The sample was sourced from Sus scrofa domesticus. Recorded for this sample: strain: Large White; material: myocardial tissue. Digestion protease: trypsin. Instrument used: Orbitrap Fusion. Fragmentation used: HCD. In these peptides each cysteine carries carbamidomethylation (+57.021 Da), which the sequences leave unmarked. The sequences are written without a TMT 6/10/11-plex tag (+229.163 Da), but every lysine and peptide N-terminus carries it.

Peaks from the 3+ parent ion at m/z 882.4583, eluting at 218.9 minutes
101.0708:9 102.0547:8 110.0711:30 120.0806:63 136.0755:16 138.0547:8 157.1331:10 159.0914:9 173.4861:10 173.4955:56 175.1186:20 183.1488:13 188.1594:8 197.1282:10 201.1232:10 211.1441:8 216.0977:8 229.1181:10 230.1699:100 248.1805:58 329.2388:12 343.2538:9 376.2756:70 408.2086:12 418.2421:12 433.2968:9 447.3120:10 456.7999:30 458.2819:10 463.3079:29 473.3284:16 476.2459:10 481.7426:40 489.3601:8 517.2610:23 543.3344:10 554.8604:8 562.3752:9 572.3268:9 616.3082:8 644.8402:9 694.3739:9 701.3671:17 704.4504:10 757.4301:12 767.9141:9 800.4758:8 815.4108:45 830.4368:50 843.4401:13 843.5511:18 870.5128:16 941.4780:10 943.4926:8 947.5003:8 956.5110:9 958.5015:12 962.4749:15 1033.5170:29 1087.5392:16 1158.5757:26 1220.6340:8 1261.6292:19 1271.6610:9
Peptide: EVNENFAIDLIAEQPVSEVGSR
Probability: 95%
Chemical formula: C112[13C]4H186N29[15N]O40
Explained intensity: 41%
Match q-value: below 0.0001
Protein match: NADH dehydrogenase [ubiquinone] iron-sulfur protein 6, mitochondrial (NDUFS6, A0A4X1THU2)
Protein positions: 61-82
Precursor neutral mass: 2644.353 Da
Order not fixed by the main ion series: E1-V2, I8-D9, P15-E18, V19-S21
Interpreted peaks: 175.1186 y1, 418.2421 y4, 830.4368 y8, 958.5015 y9, 1087.5392 y10, 1158.5757 y11, 1271.6610 y12, 458.2819 b2, 572.3268 b3, 701.3671 b4, 815.4108 b5, 962.4749 b6, 1033.5170 b7, 1261.6292 b9, 616.3082 y6-H2O, 941.4780 y9-NH3, 101.0708 immonium Q, 102.0547 immonium E, 120.0806 immonium F, 230.1699 cleaved tag